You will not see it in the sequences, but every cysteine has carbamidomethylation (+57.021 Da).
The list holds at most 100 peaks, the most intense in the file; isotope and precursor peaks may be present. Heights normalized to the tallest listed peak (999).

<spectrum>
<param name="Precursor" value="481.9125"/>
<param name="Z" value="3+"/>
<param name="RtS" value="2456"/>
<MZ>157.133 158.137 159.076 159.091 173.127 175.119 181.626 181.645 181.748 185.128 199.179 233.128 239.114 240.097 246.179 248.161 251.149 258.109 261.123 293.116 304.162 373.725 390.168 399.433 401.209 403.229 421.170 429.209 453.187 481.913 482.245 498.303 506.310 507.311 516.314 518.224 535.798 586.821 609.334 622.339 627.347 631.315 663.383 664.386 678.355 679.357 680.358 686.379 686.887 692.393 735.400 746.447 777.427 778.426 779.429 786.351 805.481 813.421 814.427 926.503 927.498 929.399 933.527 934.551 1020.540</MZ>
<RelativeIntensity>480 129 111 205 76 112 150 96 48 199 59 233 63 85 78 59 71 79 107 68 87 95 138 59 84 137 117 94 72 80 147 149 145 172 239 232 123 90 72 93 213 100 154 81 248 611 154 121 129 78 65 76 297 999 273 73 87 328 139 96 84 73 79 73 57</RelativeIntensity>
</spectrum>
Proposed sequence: PYEQIWEHLTK (almost certain, 99%)
Modified residues: none
Chemical formula: C68H98N16O19
Monoisotopic mass: 1442.7194 Da
Matched intensity: 26%
Bonds covered: 7 of 10
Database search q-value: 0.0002
From protein: Putative Xaa-Pro aminopeptidase FRA1 (FRA1, Q07825)
Residues: 387-397
Order not shown by the fragments: P1-Y2, H8-L9, T10-K11
Ion assignments:
m/z 159.091: Imm-W
m/z 233.128: a(2)
m/z 248.161: y(2)
m/z 261.123: b(2)
m/z 390.168: b(3)
m/z 421.170: int YEQ
m/z 453.187: int WEH
m/z 481.913: p(3+)
m/z 498.303: y(4)
m/z 518.224: b(4)
m/z 609.334: y(5)-H2O
m/z 627.347: y(5)
m/z 631.315: b(5)
m/z 813.421: y(6)
m/z 814.427: y(6) M+1
m/z 926.503: y(7)
m/z 927.498: y(7) M+1
m/z 929.399: b(7)-NH3

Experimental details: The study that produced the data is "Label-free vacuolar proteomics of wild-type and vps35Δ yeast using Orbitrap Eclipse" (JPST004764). Derived from Saccharomyces cerevisiae. Sample conditions: strain: BY4741; material: isolated vacuoles; genotype: wild type; time: stationary phase. Digestion of the proteins employed trypsin. Measured on Orbitrap Eclipse (HCD).